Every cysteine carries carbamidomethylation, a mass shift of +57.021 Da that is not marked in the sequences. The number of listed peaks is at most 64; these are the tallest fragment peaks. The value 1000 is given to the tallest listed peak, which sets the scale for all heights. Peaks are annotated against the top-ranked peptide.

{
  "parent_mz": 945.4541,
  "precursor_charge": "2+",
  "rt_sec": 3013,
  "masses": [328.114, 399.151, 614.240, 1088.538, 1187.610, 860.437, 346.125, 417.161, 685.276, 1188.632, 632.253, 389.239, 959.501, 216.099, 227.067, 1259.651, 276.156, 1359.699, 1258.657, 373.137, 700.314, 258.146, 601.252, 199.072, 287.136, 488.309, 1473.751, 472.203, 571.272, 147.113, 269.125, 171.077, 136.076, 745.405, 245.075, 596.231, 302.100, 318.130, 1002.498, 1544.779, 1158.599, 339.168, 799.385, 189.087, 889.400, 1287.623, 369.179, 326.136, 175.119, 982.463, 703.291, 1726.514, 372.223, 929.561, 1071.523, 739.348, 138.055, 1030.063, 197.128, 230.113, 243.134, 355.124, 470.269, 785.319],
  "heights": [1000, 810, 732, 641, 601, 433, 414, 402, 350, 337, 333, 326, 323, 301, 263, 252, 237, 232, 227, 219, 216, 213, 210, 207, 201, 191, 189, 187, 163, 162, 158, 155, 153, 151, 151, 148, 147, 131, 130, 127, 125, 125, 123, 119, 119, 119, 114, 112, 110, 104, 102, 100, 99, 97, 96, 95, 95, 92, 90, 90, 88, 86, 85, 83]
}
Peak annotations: y(1) +K at 147.11 | y(2) +E at 276.16 | y(3) +I at 389.24 | y(4) +V at 488.31 | y(6) +EQ at 745.41 | y(7) +D at 860.44 | y(8) +V at 959.50 | y(9) +E at 1088.54 | y(10) +V at 1187.61 | y(11) +A at 1258.66 | y(12) +T at 1359.70 | y(13) +N at 1473.75 | y(14) +A at 1544.78 | b(2) +[Acetyl]-SD at 245.08 | b(3) +T at 346.13 | b(4) +A at 417.16 | b(6) +NT at 632.25 | b(7) +A at 703.29 | y(2)-H2O at 258.15 | y(9)-NH3 at 1071.52 | b(2)-H2O at 227.07 | b(3)-H2O at 328.11 | b(4)-H2O at 399.15 | b(6)-H2O at 614.24 | b(7)-H2O at 685.28 | a(3) at 318.13 | internal NT at 216.10 | internal IE at 243.13 | internal TAN-H2O at 269.13 | internal TAN at 287.14 | internal DEQ-H2O at 355.12 | internal DEQ at 373.14 | internal VDEQ at 472.20 | y(11) M+1 at 1259.65
Sequence: [Acetyl]-SDTANTAVEVDEQVIEK [very high, 99%]
Modified residues: acetylation on the N-terminus; Cleavages seen: 14 of 16; Residues the ladder does not order: S1-D2, E12-Q13

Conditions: Protein digestion was performed with trypsin. Tandem mass spectra were obtained by HCD.